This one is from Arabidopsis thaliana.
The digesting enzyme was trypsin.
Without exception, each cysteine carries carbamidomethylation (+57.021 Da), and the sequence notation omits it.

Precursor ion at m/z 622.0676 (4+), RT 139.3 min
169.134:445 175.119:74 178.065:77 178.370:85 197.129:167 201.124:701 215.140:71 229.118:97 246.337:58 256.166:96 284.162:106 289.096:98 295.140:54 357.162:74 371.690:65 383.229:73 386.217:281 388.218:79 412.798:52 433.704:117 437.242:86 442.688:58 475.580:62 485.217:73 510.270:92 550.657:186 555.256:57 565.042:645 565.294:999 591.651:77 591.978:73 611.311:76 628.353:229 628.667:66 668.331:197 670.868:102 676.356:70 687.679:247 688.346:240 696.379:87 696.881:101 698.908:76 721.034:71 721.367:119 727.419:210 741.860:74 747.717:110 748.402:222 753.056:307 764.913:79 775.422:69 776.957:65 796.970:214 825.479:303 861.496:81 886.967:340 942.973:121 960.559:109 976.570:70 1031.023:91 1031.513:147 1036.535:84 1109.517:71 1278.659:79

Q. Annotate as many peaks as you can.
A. y1 at 175.119; y3 at 386.217; y5 at 628.353; y6 at 775.422; y6 2+ at 388.218; y8 at 1036.535; y10 at 1278.659; y11 2+ at 696.379; y12 2+ at 764.913; y12 3+ at 510.270; y14 2+ at 886.967; y14 3+ at 591.651; y16 2+ at 1031.023; y16 3+ at 687.679; y18 3+ at 753.056; y18 4+ at 565.042; b2 at 229.118; a2 at 201.124; internal PVC at 357.162; internal PVCQ at 485.217; y18 4+ iso1 at 565.294; y11 2+ iso1 at 696.881

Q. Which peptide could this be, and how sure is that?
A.
#1 DIPVCQPFHLELNFFNKPNR - almost certain